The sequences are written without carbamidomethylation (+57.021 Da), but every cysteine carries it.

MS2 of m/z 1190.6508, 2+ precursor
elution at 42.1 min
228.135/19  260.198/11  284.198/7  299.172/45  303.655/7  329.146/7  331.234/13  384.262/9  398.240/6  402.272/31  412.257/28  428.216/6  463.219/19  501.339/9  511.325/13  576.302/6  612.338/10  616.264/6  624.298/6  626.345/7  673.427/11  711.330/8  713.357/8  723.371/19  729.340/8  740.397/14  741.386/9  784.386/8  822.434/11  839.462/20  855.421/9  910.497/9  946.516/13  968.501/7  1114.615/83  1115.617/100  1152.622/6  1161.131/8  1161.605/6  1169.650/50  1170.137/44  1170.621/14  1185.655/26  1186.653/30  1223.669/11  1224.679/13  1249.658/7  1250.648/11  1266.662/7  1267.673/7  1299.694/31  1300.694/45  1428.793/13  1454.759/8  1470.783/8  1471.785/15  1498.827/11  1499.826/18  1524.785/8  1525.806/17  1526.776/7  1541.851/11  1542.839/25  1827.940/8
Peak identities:
260.198  y2 +LK
331.234  y3 +A
402.272  y4 +A
501.339  y5 +V
673.427  y7 +TA
946.516  y10 +GSE
1114.615  y12 +PA
1185.655  y13 +A
1299.694  y14 +N
1470.783  y15 +K[Carbamyl]
1541.851  y16 +A
228.135  b2 +VQ
299.172  b3 +A
412.257  b4 +L
511.325  b5 +V
626.345  b6 +D
740.397  b7 +N
839.462  b8 +V
910.497  b9 +A
384.262  y4-H2O
1524.785  y16-NH3
723.371  b7-NH3
822.434  b8-NH3
1249.658  b12-NH3
284.198  internal ALV
329.146  internal VDN
428.216  internal VDNV
1115.617  y12 M+1
1186.653  y13 M+1
1300.694  y14 M+1
1471.785  y15 M+1
Putative peptide: VQALVDNVAK[Carbamyl]NAPAGSETAVAALK [90%]
Modifications: carbamylation on K10; Elemental formula: C102H174N30O35; Monoisotopic mass: 2379.2758 Da; Precursor error: +4.7 ppm; Bond coverage: 17 of 23; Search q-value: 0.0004; Precursor neutral mass: 2379.287 Da

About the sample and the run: Species sampled: Burkholderia sp. H5.7(2011). The sample: strain: SRS-46; genome: SAMN08567954; material: cells; treatment: uranyl nitrate; dose: 1000 µM uranium; time: 1 day; medium: 4 M medium with 0.04% yeast extract. The proteins had been digested by trypsin. Spectrometer: Q Exactive.